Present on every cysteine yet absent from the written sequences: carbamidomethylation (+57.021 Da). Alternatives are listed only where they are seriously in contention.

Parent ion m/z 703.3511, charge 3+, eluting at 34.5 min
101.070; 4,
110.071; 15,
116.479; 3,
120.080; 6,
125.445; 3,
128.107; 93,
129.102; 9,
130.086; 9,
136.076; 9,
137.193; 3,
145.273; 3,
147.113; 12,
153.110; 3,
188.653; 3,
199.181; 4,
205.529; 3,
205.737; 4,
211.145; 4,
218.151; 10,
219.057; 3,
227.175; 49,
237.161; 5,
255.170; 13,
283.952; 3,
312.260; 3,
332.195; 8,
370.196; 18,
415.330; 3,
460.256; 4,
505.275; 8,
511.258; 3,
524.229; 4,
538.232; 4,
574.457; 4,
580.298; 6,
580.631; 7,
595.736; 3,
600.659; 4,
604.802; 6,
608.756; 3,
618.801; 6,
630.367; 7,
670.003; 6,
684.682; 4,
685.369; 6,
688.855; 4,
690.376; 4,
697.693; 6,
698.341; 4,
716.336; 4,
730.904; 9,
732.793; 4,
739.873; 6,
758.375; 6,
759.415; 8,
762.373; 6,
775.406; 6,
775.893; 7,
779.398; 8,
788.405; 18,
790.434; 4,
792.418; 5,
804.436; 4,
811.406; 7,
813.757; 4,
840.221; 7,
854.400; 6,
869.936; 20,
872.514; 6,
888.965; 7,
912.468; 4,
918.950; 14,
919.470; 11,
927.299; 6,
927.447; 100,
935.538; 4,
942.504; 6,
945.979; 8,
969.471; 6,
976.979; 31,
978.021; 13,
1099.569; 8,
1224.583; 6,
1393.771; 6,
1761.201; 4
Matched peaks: 147.113 [y1] | 218.151 [y2] | 332.195 [y3] | 460.256 [y4] | 630.367 [y6] | 505.275 [y9^2+] | 788.405 [y14^2+] | 869.936 [y15^2+] | 927.447 [y16^2+] | 976.979 [y17^2+] | 255.170 [b2] | 370.196 [b3] | 618.801 [b10^2+] | 129.102 [y1-H2O] | 130.086 [y1-NH3] | 779.398 [y14-H2O^2+] | 918.950 [y16-NH3^2+] | 237.161 [b2-H2O] | 128.107 [a1] | 227.175 [a2] | 697.693 [parent-NH3^3+] | 101.070 [imm Q] | 110.071 [imm H] | 136.076 [imm Y]
Proposed sequence: [+42.0106]-LVDYDSARHHLEAVQNAK [99%]
Formula: C91H142N28O30
Matched intensity: 60%
From protein: Bridging integrator 2 (BIN2, Q9UBW5)
Position in protein: 146-163
Taxon: Homo sapiens

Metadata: The sample was prepared from Homo sapiens. Enzymatic digestion was performed using trypsin. Fragmentation technique: HCD.